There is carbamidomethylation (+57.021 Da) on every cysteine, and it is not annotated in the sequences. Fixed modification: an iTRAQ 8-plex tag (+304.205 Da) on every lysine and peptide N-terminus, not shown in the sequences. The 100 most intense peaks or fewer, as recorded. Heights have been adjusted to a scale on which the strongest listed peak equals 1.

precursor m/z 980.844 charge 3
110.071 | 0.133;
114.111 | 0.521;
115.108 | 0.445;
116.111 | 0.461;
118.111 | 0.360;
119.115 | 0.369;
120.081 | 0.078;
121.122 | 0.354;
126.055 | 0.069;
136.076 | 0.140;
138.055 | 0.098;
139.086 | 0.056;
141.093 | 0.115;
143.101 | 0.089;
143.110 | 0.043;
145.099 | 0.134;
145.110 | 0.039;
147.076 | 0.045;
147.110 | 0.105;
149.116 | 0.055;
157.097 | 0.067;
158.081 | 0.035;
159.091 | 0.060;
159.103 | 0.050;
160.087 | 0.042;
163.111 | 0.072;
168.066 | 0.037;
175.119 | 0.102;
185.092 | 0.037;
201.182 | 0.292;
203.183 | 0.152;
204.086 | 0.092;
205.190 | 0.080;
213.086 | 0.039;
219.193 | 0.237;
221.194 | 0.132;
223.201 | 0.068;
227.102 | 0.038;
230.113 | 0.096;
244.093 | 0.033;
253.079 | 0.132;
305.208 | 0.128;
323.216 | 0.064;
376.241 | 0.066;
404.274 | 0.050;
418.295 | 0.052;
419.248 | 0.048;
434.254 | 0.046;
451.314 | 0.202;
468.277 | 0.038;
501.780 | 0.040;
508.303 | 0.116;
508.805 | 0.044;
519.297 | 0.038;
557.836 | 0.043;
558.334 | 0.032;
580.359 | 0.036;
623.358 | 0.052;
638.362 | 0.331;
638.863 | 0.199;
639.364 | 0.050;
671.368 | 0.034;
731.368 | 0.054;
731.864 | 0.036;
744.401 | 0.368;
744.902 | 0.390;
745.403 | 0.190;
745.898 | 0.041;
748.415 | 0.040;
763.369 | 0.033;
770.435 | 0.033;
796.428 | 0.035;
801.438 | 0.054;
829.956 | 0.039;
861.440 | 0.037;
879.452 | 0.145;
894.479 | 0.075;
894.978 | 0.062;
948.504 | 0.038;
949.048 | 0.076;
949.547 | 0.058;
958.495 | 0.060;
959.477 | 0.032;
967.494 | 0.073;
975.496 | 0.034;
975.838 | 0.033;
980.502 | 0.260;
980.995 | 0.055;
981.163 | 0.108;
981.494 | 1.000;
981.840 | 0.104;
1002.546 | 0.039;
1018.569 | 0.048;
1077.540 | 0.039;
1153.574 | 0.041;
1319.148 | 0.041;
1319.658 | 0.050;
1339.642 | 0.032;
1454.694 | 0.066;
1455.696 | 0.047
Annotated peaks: 114.111: reporter ion | 115.108: reporter ion | 116.111: reporter ion | 118.111: reporter ion | 119.115: reporter ion | 121.122: reporter ion | 136.076: Imm-Y | 159.091: Imm-W | 244.093: int. AGD | 451.314: y1 | 468.277: b1 | 508.303: b3^2 | 508.805: b3^2 iso1 | 557.836: b4^2 | 558.334: b4^2 iso1 | 580.359: y2 | 623.358: b5^2 | 744.902: b8^2 | 745.403: b8^2 iso1 | 745.898: b8^2 iso2 | 796.428: y4 | 801.438: b9^2 | 829.956: b10^2 | 894.479: b11^2 | 894.978: b11^2 iso1 | 967.494: y6 | 1153.574: y7 | 1339.642: y9
ID: YKDVMAGDLGEWGNSEEK
Match confidence: 99%
Intensity explained: 38%
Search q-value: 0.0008
Precursor neutral mass: 2939.510 Da
Residues the ladder does not order: K2-D3, A6-D8, G13-N14, S15-E16

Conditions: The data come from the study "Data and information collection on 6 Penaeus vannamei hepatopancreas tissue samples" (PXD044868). The sample comes from Penaeus vannamei. Experimental condition: material: hepatopancreas; treatment: white spot syndrome virus infection; time: 12 h post infection. Proteins were cut into peptides with trypsin. MS used: Q Exactive HF.